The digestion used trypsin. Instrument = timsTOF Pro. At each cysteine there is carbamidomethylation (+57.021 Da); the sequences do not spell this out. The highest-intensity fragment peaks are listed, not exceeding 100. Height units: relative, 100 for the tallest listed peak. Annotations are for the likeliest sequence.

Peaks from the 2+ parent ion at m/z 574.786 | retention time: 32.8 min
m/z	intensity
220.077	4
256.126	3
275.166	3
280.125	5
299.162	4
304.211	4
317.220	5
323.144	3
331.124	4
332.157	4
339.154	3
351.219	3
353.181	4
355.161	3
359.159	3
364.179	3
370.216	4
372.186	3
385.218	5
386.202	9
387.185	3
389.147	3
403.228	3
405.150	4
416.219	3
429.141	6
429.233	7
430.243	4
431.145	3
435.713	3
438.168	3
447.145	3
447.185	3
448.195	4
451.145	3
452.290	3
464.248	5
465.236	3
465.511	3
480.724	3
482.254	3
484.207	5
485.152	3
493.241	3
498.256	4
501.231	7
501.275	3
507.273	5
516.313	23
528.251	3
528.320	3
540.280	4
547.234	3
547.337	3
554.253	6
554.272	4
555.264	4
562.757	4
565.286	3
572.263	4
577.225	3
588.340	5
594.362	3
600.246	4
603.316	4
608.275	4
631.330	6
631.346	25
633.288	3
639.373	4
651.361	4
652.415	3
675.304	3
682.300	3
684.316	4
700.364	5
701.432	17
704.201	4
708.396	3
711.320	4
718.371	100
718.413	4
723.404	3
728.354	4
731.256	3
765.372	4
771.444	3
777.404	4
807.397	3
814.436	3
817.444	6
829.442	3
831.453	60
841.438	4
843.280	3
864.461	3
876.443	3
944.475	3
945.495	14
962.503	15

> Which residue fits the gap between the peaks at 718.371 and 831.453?
The step is 113.082; leucine or isoleucine (L/I) has residue mass 113.084 and matches it.

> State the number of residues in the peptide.
11 residues.

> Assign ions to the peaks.
275.166 → y3
403.228 → y4
516.313 → y5
631.346 → y6
718.371 → y7
831.453 → y8
962.503 → y9
385.218 → y4-H2O
386.202 → y4-NH3
700.364 → y7-H2O
814.436 → y8-NH3
944.475 → y9-H2O
429.233 → ISDL internal

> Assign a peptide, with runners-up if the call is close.
GEMISDLQGAK, probability 99%

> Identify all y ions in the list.
y3, y4, y5, y6, y7, y8 and y9.

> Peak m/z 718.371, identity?
That peak, m/z 718.371, is y7: the last 7 residues (SDLQGAK), charge 1+.

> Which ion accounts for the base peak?
m/z 718.371 represents y7, namely the last 7 residues (SDLQGAK), charge 1+.